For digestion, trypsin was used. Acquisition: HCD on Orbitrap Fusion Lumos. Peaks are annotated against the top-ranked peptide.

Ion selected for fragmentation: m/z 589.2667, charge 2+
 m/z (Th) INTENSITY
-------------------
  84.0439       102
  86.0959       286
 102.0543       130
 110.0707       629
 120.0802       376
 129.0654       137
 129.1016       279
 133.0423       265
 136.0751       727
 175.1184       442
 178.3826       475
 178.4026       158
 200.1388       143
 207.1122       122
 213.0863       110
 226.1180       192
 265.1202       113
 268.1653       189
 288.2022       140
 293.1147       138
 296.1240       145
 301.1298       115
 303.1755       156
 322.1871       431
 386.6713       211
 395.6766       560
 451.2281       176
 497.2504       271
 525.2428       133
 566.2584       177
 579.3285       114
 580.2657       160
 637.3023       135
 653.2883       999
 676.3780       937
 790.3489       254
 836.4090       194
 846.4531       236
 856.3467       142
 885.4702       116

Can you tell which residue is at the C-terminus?
That is arginine (R).

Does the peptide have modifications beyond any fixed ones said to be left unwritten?
Affirmative: cyclisation to pyroglutamate on the N-terminus.

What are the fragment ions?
[(175.1184, "y1"), (322.1871, "y2"), (451.2281, "y3"), (566.2584, "y4"), (653.2883, "y5"), (790.3489, "y6"), (395.6766, "y6(2+)"), (525.2428, "b4"), (856.3467, "b7"), (386.6713, "y6-18(2+)"), (207.1122, "b2-18"), (84.0439, "a1"), (497.2504, "a4"), (580.2657, "precursor-18(2+)"), (301.1298, "int(YH)"), (86.0959, "immonium L/I"), (102.0543, "immonium E"), (110.0707, "immonium H"), (120.0802, "immonium F"), (136.0751, "immonium Y")]

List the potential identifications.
{"[Gln->pyro-Glu]-QLYHSDEFR": "99%"}

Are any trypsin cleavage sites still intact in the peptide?
Zero.

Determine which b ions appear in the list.
b4 and b7.

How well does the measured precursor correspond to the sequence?
The calculated m/z is 589.2673, so the error is -1.0 ppm.

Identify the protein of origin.
Lipase member N (LIPN, Q5VXI9), residues 297 to 305.